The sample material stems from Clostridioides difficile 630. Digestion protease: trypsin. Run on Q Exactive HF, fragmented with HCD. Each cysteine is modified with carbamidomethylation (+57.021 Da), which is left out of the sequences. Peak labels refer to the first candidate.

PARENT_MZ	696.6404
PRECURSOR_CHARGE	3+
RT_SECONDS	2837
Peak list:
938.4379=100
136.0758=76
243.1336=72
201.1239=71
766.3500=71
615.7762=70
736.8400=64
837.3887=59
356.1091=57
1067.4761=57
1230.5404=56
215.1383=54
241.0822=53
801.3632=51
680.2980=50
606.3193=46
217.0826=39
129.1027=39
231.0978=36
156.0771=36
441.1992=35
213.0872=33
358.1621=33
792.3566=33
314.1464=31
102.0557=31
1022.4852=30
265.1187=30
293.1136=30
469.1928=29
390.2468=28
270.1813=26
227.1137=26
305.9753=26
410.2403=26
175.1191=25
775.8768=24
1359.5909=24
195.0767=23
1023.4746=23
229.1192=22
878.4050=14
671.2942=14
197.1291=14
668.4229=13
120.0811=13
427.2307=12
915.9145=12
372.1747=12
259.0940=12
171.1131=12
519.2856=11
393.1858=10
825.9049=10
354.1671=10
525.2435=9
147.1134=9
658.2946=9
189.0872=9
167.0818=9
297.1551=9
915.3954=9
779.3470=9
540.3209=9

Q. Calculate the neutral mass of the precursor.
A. 2086.899 Da, found by subtracting 1.00728 from the m/z and multiplying the difference by 3.

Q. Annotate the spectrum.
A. 147.1134 y(1) +K | 390.2468 y(3) +SR | 519.2856 y(4) +E | 606.3193 y(5) +S | 766.3500 y(6) +C | 837.3887 y(7) +A | 938.4379 y(8) +T | 1067.4761 y(9) +E | 1230.5404 y(10) +Y | 615.7762 y(10)^2+ | 1359.5909 y(11) +E | 680.2980 y(11)^2+ | 736.8400 y(12)^2+ +L | 801.3632 y(13)^2+ +E | 259.0940 b(2) +EE | 129.1027 y(1)-H2O | 525.2435 y(9)-H2O^2+ | 671.2942 y(11)-H2O^2+ | 792.3566 y(13)-H2O^2+ | 241.0822 b(2)-H2O | 356.1091 b(3)-H2O | 469.1928 b(4)-H2O | 102.0557 a(1) | 231.0978 a(2) | 189.0872 SE-CO internal | 201.1239 DL-CO internal | 215.1383 LE-CO internal | 217.0826 SE internal | 229.1192 DL internal | 243.1336 LE internal | 265.1187 EY-CO internal | 293.1136 EY internal | 354.1671 ELE-H2O internal | 358.1621 EDL internal | 372.1747 ELE internal | 136.0758 imm. Y

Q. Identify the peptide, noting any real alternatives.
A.
1) EEDLELEYETACSESRK, 99%